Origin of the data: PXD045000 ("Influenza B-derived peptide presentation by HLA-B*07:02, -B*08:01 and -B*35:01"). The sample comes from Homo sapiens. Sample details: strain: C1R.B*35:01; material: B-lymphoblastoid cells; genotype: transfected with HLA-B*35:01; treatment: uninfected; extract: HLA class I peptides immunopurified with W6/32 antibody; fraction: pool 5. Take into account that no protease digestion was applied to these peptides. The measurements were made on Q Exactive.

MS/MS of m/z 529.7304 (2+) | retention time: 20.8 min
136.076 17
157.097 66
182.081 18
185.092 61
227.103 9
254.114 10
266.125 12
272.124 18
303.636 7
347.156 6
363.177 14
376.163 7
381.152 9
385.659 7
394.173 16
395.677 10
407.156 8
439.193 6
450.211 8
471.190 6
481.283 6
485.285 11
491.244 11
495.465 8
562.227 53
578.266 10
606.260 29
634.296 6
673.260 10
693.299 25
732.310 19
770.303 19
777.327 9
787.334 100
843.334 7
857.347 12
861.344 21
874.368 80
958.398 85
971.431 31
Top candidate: SPSPQHQDY
Reliability: 0.99
Mods: none
Elemental formula: C45H63N13O17
Calculated mass: 1057.4465 Da
Error: -0.2 ppm
Bond coverage: 6 of 8
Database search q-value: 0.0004
From protein: Centrosome-associated protein ALMS1 (ALMS1, Q8TCU4)
Protein positions: 2905-2913
Marked peaks:
136.076 17 imm(Y)
157.097 66 a2
182.081 18 y1
185.092 61 b2
227.103 9 ?
254.114 10 b3-H2O
266.125 12 int. QH
272.124 18 b3
303.636 7 ?
347.156 6 ?
363.177 14 int. PQH
376.163 7 ?
381.152 9 int. HQD
385.659 7 y6-NH3²⁺
394.173 16 y6²⁺
395.677 10 ?
407.156 8 y3-H2O
439.193 6 b8²⁺
450.211 8 int. SPQH
471.190 6 ?
481.283 6 ?
485.285 11 ?
491.244 11 ?
495.465 8 ?
562.227 53 y4
578.266 10 ?
606.260 29 int. PQHQD
634.296 6 b6
673.260 10 y5-NH3
693.299 25 ?
732.310 19 ?
770.303 19 y6-NH3
777.327 9 ?
787.334 100 y6
843.334 7 ?
857.347 12 y7-NH3
861.344 21 ?
874.368 80 y7
958.398 85 ?
971.431 31 y8
Another precursor seems to contribute: VPENNQHGY (2+, m/z 529.24): y3 376.163, y6 732.310, y7 861.344, y8 958.398